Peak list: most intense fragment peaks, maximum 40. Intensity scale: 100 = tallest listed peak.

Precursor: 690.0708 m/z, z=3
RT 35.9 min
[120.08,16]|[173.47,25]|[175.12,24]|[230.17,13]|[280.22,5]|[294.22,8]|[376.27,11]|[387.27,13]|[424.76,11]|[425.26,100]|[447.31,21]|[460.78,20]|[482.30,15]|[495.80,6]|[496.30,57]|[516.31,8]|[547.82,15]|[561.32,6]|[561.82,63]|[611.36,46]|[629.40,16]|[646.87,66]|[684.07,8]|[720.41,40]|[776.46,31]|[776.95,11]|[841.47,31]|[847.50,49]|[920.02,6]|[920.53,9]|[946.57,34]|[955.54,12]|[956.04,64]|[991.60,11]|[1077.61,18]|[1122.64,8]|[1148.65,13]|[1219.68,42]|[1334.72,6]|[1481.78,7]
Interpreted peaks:
* 425.26 = b3++
* 646.87 = b8++
* 561.82 = b6++
* 496.30 = b5++
* 847.50 = y7
* 611.36 = b7++
* 1219.68 = y11
* 720.41 = b9++
* 946.57 = y8
* 776.46 = y6
* 841.47 = b11++
* 175.12 = y1
* 460.78 = b4++
* 1077.61 = y9
* 629.40 = y5
* 120.08 = immonium F
* 387.27 = y3
* 230.17 = intact tag
* 1148.65 = y10
* 776.95 = b10++
* 991.60 = b5
* 1122.64 = b6
* 684.07 = prec-H2O+++
* 516.31 = y4
* 294.22 = b1++
* 1481.78 = y13
* 1334.72 = y12
Call: [TMT6plex]-K[TMT6plex]FDAAMVAFLELVR (prob. 99%)
Modified residues: a TMT 6/10/11-plex tag on the N-terminus and a TMT 6/10/11-plex tag on K1 | Calculated mass: 2067.1956 Da | Precursor error: -2.5 ppm | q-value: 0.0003 | Source protein: Uncharacterized protein (CTHT_0060470, G0SF17) | Residues: 413-426 | Organism: Chaetomium thermophilum | Neutral mass: 2067.191 Da | Residues whose order the peaks leave open: L12-V13

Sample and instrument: Sample: Thermochaetoides thermophila. Sample conditions: strain: CGMCC 3.17990; material: mycelium; medium: CCM medium; time: 3 days growth; temperature: 30, 50 and 55 °C mixed in one TMT set; fraction: 12. For digestion, trypsin was used. Recorded with HCD fragmentation (instrument: Q Exactive Plus).